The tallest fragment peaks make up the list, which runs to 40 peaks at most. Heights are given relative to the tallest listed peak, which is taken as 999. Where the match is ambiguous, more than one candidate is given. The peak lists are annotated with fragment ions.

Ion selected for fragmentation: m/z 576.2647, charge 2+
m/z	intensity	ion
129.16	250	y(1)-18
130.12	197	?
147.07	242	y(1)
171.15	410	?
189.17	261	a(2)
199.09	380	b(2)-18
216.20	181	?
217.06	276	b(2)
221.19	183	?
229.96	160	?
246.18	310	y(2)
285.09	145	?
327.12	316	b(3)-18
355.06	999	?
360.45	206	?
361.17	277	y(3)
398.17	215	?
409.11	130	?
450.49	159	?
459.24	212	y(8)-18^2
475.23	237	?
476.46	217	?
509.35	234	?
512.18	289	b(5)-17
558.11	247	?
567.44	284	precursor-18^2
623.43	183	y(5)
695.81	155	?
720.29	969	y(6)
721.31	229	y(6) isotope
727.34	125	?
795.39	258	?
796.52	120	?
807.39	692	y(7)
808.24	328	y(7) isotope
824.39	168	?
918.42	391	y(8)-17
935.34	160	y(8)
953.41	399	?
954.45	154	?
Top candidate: DTQSPDFDVK
Estimated confidence: very strong
Chemical formula: C49H74N12O20
Calculated mass: 1150.5142 Da
Matched intensity: 53%
Cleavages seen: 7 of 9
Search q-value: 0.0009
Protein: Calpain-5a (capn5a, A0JMG3)
Location: 555-564

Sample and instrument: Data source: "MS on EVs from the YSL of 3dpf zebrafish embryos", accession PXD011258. Species sampled: Danio rerio. Sample details: material: extracellular vesicles. Digest: trypsin. The fragmentation method was HCD, and the measurements were made on LTQ Orbitrap. Fragment tolerance: 0.5 m/z.